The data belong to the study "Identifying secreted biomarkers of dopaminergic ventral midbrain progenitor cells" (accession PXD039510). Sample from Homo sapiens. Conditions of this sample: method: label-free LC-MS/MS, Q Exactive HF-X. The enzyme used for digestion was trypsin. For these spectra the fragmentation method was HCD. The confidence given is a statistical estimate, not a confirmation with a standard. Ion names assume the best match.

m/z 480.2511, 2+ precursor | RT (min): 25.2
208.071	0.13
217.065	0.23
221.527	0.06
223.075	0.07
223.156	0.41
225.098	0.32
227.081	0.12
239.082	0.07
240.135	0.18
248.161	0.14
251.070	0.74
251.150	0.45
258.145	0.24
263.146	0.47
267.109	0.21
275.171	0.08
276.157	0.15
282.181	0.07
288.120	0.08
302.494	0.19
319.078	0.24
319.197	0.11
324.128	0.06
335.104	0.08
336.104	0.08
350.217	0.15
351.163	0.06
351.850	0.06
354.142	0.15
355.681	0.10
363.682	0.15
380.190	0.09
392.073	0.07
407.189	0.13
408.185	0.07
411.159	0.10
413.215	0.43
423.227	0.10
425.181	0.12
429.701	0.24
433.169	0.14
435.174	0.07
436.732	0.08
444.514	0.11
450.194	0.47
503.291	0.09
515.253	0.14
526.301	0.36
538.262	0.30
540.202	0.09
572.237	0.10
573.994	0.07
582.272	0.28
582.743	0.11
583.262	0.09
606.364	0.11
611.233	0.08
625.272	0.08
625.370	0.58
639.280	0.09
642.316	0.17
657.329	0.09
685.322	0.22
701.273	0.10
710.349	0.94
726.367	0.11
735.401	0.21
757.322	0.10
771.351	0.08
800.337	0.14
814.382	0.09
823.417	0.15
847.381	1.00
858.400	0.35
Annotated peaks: 225.098 -> b2 | 538.262 -> b5 | 258.145 -> y2-NH3 | 685.322 -> b6 | 735.401 -> y6 | 354.142 -> b3 | 425.181 -> b4 | 606.364 -> y5 | 275.171 -> y2 | 436.732 -> y7^2
First choice: SHEALFQK
Reliability: fairly high, 85%
Competing matches: other (very low, 15%)
Mods: none
Chemical formula: C43H66N12O13
Backbone bonds with an ion: 6 of 7
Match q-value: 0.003
Source protein: Galectin-3-binding protein (LGALS3BP, Q08380)
Residues: 368-375
Precursor neutral mass: 958.488 Da